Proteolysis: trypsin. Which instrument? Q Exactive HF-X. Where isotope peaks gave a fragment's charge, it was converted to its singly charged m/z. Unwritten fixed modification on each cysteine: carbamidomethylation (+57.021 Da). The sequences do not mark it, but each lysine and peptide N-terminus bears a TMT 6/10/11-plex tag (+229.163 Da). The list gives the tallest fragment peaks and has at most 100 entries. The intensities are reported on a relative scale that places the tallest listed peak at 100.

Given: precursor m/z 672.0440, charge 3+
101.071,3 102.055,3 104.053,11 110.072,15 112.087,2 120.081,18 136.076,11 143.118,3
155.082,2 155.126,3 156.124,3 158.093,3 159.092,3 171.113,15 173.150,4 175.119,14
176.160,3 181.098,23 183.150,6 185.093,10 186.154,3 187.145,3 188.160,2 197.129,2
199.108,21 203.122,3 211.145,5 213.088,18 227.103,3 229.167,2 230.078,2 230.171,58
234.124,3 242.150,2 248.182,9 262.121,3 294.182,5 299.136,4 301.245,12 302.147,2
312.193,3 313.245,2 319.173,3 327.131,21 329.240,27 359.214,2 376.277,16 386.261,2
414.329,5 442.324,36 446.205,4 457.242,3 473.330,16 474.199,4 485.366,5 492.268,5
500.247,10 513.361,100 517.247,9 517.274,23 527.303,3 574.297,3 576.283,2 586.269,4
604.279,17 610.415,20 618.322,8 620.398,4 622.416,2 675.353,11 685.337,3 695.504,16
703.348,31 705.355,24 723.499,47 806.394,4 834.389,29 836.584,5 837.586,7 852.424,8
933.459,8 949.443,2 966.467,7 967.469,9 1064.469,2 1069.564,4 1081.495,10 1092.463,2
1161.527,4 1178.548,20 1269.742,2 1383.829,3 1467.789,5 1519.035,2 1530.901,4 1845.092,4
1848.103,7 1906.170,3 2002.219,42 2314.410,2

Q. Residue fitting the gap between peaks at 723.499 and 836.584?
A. The gap comes to 113.085. The residue that fits is leucine or isoleucine (L/I), residue mass 113.084.

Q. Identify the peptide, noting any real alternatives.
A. VLAPILPDNFSTPTGSR
Probability: 0.99

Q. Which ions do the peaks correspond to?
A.
* 112.087 = imm. R-NH3
* 120.081 = imm. F
* 158.093 = y1-NH3
* 171.113 = int(TP-CO)
* 175.119 = y1
* 181.098 = int(TP-H2O)
* 183.150 = int(PI-CO)
* 185.093 = int(PD-CO)
* 199.108 = int(TP)
* 211.145 = int(PI)
* 213.088 = int(PD)
* 230.078 = int(DN)
* 230.171 = tag ion
* 234.124 = int(NF-CO)
* 262.121 = int(NF)
* 301.245 = a1
* 302.147 = y3-NH3
* 319.173 = y3
* 327.131 = int(PDN)
* 329.240 = b1
* 414.329 = a2
* 442.324 = b2
* 474.199 = int(PDNF)
* 485.366 = a3
* 500.247 = y5-NH3
* 513.361 = b3
* 517.274 = y5
* 610.415 = b4
* 618.322 = y6
* 695.504 = a5
* 705.355 = y7
* 723.499 = b5
* 836.584 = b6
* 852.424 = y8
* 949.443 = y9-NH3
* 966.467 = y9
* 1064.469 = y10-NH3
* 1081.495 = y10
* 1161.527 = y11-NH3
* 1178.548 = y11

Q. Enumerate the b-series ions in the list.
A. b1, b2, b3, b4, b5 and b6.

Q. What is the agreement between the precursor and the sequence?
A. +0.2 ppm, based on a calculated m/z of 672.0439.